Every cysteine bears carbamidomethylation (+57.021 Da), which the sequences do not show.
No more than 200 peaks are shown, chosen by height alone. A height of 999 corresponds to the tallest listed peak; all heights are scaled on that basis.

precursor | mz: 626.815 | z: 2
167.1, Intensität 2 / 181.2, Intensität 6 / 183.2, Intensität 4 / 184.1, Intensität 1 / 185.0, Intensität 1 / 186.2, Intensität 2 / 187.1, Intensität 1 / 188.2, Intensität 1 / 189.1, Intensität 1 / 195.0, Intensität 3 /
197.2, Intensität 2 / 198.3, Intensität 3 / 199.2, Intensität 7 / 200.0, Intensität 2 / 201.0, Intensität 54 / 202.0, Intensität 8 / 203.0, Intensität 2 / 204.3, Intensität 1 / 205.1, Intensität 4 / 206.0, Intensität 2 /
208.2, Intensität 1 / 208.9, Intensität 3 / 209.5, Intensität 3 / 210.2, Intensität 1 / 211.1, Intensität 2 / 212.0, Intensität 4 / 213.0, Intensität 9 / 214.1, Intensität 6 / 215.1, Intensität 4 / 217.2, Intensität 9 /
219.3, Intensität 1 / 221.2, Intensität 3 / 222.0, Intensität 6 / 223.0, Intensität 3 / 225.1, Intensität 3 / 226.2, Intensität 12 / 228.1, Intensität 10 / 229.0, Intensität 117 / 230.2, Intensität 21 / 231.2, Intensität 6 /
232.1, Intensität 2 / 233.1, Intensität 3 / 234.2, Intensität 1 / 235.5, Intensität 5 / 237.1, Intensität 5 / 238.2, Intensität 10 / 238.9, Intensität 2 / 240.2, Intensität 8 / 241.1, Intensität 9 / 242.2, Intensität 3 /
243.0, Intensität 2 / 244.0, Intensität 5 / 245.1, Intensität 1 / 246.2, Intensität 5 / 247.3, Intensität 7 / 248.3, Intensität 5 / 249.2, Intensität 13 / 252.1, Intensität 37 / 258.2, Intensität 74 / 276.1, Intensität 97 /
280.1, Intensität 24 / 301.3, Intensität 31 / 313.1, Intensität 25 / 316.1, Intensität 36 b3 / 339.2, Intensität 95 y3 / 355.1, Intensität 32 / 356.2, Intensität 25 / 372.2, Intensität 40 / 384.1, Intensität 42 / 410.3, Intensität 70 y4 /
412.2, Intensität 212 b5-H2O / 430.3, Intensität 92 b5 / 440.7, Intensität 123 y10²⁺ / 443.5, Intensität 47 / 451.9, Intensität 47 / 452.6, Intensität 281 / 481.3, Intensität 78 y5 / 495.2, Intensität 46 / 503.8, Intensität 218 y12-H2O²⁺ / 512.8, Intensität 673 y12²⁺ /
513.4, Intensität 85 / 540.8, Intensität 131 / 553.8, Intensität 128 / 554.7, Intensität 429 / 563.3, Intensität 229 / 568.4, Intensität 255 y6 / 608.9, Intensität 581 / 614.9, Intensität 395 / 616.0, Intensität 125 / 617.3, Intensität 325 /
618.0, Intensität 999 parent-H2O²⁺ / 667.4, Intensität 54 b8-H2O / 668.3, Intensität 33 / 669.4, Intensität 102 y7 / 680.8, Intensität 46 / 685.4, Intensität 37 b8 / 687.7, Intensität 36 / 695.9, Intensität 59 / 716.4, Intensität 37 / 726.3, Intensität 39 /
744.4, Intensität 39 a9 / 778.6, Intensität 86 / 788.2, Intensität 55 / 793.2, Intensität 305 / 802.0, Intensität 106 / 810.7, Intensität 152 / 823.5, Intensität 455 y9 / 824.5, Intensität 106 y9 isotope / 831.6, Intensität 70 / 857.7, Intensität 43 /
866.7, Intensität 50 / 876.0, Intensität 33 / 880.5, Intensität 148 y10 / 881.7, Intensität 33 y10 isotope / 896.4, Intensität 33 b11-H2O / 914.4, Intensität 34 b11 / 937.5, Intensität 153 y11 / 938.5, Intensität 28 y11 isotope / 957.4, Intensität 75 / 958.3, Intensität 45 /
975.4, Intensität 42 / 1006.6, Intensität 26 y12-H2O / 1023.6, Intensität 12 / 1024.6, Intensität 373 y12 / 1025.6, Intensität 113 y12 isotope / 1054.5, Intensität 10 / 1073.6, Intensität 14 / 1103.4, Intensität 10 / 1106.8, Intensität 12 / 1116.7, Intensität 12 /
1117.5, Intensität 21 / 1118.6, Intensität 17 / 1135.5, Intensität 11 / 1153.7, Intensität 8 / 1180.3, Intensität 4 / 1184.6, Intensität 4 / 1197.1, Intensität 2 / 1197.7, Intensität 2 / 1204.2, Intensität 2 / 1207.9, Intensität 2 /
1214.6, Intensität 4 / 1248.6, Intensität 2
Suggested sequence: VESGGPGTSAASAR(+6), very strong
Cleavages seen: 9 of 13
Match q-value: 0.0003
Species: Homo sapiens

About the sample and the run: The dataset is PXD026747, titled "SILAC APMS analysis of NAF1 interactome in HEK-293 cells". Source species: Homo sapiens. Sample details: strain: Flp-In T-REx 293; material: cells; time: 3 h induction. Digested with trypsin. The mass spectrometer used for acquisition was LTQ Orbitrap Elite. Fragment m/z values are accurate only to about 0.5.